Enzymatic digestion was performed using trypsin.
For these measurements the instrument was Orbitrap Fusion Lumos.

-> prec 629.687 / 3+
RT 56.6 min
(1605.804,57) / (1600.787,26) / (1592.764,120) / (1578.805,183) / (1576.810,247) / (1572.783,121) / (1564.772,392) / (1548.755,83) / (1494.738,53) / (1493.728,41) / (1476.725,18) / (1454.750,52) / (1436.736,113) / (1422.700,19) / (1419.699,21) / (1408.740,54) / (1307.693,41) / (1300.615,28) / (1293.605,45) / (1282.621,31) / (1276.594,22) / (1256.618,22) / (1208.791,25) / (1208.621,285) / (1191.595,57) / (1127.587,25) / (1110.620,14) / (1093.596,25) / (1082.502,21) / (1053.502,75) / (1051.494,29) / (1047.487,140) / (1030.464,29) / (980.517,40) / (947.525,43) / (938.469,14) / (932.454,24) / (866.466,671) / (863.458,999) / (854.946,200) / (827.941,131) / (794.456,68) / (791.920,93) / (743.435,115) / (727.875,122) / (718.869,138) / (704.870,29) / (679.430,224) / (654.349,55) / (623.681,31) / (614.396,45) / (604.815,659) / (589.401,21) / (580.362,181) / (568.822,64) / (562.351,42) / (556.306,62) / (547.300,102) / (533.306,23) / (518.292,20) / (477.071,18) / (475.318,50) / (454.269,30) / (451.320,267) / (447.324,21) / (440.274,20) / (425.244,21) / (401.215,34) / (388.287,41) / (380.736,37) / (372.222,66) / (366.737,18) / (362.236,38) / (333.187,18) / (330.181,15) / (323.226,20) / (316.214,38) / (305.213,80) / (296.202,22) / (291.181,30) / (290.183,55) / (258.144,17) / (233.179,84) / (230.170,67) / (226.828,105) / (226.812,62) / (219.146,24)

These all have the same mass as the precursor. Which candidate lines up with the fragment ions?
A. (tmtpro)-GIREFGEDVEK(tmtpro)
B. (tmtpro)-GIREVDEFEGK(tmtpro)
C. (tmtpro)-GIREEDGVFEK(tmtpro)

Answer: A
Counting the matched b and y ions gives 19 for A, 9 for B and 12 for C.

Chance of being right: 0.99
Peak assignments: {"tag ion": 305.213, "b3²⁺": 316.214, "b1": 362.236, "b4-NH3²⁺": 372.222, "b4²⁺": 380.736, "a2": 447.324, "y1": 451.320, "b5²⁺": 454.269, "b2": 475.318, "b7²⁺": 547.300, "y2-H2O": 562.351, "y2": 580.362, "b8²⁺": 604.815, "b3-NH3": 614.396, "precursor-H2O³⁺": 623.681, "b9²⁺": 654.349, "y3": 679.430, "b10²⁺": 718.869, "b4-NH3": 743.435, "y4": 794.456, "b6-NH3": 947.525, "y6": 980.517, "b7": 1093.596, "y7": 1127.587, "b8-NH3": 1191.595, "b8": 1208.621, "b9": 1307.693, "a10": 1408.740, "b10-NH3": 1419.699, "b10": 1436.736}